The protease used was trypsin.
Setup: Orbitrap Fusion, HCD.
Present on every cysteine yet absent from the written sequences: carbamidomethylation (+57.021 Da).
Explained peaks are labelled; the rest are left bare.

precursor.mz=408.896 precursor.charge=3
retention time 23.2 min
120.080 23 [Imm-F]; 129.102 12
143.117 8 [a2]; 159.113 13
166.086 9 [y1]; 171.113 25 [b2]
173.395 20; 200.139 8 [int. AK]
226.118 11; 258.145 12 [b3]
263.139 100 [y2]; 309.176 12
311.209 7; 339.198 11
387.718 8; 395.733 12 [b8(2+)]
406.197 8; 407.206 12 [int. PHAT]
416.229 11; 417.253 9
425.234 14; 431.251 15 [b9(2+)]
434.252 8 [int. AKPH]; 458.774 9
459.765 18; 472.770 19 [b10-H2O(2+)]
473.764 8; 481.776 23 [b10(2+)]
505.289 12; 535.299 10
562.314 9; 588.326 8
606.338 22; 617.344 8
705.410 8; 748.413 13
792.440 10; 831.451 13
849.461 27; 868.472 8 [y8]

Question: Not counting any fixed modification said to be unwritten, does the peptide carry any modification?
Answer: None to report.

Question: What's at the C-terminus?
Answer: Phenylalanine [F].

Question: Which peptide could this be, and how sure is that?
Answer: LGSVAKPHATPF, 99%